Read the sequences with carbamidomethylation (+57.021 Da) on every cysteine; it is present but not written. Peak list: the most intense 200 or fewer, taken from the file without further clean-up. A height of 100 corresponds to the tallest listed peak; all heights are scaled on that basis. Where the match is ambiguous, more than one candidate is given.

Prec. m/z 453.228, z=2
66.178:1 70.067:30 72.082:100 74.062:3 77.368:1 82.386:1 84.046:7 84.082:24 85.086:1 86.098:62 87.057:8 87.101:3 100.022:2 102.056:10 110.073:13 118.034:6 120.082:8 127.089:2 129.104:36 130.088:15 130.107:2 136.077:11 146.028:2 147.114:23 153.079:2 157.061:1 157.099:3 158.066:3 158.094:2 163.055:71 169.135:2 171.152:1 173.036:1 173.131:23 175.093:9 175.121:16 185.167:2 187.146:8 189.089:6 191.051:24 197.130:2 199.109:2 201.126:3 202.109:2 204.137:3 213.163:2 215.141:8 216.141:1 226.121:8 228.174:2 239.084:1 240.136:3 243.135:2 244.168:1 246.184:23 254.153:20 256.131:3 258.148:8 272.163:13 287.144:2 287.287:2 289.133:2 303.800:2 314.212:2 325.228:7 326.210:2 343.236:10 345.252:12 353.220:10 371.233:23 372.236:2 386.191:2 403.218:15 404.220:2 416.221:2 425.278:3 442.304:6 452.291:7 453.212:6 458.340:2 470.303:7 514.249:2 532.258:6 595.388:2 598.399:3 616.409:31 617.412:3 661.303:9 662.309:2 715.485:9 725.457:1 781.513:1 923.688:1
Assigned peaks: 147.114 y1, 258.148 b2, 371.233 b3, 243.135 b4^2+, 129.104 y1-18, 130.088 y1-17, 240.136 b2-18, 353.220 b3-18, 343.236 a3, 84.046 imm E-18, 84.082 imm K-17, 86.098 imm L/I, 87.057 imm N, 102.056 imm E, 85.086 imm K-17 isotope, 87.101 imm L/I isotope, 130.107 y1-18 isotope, 372.236 b3 isotope
Rank 1: KELNCNK
ID confidence: confident, 98%
Molecular formula: C36H64N12O13S
Calculated monoisotopic mass: 904.4437 Da
Matched intensity: 29%
Bonds covered: 4 of 6
Precursor neutral mass: 904.441 Da
Order not fixed by the main ion series: K1-E2, C5-N6

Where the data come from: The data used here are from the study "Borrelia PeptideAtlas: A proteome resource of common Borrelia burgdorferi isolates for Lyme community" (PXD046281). Sampled organism(s): Borreliella burgdorferi. Recorded for this sample: strain: B31; time: stationary phase; method: Q Exactive.